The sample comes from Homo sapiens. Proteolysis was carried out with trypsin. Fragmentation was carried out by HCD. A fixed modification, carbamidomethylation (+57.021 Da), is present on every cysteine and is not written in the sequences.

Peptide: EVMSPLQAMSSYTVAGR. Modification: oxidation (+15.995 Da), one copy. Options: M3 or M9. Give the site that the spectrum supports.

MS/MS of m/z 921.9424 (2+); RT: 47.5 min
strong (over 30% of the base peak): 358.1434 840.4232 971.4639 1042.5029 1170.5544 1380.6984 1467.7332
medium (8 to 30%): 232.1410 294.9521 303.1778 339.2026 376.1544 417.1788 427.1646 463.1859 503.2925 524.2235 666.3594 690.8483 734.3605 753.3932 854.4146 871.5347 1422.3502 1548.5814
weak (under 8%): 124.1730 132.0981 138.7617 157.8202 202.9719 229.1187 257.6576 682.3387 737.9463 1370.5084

With the modification on M3 there is a fit to y9 at 971.4639, y10 at 1042.5029 and y13 at 1380.6984; with it on M9 there is not. The modification is placed on M3, which gives EVM(ox)SPLQAMSSYTVAGR.

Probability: 99%
Fragment ions:
229.1187: b2
232.1410: y2
303.1778: y3
339.2026: internal PLQ
358.1434: b3-H2O
376.1544: b3
463.1859: b4
503.2925: y5
666.3594: y6
682.3387: y13-NH3²⁺
690.8483: y13²⁺
734.3605: y14²⁺
753.3932: y7
840.4232: y8
854.4146: b8-H2O
971.4639: y9
1042.5029: y10
1170.5544: y11
1380.6984: y13
1467.7332: y14